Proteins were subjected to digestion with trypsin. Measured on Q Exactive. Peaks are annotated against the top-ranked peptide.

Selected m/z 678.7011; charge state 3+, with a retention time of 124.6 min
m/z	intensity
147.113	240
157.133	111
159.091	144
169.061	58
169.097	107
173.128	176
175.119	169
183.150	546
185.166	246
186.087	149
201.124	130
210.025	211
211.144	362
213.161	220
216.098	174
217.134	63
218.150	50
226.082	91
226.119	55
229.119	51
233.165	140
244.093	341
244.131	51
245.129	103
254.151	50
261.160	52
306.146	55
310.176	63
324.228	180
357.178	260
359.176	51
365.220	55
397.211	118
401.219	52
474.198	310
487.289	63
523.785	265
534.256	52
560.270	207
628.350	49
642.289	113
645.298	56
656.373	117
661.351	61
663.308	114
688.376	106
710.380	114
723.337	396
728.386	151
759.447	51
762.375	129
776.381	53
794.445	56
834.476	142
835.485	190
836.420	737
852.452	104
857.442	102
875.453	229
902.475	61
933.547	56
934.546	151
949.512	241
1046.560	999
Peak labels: 147.113 -> y1 +K; 310.176 -> y2 +Y; 397.211 -> y3 +S; 560.270 -> y4 +Y; 723.337 -> y5 +Y; 836.420 -> y6 +L; 949.512 -> y7 +I; 1046.560 -> y8 +P; 523.785 -> y8²⁺; 213.161 -> b2 +IV; 728.386 -> b7; 875.453 -> b8 +F; 902.475 -> y15-H2O²⁺; 710.380 -> b7-H2O; 857.442 -> b8-H2O; 185.166 -> a2; 183.150 -> internal IP-CO; 211.144 -> internal IP; 233.165 -> internal FI-CO; 261.160 -> internal FI; 306.146 -> internal TGF; 324.228 -> internal IPI
Candidate sequences:
* IVLEDTGFIPILYYSYK (0.99)
PTMs: none | Formula: C100H148N18O27 | Calculated mass: 2033.0761 Da | Matched intensity: 55% | Bond coverage: 11 of 16 | Order taken from the database: I1-V2, L3-G7
Probable second peptide in the scan: NEIPFNDPAVVGALDIFAK/3 at m/z 677.36, with 218.150 -> y2; 244.093 -> b2; 357.178 -> b3; 365.220 -> y3; 834.476 -> y8; 933.547 -> y9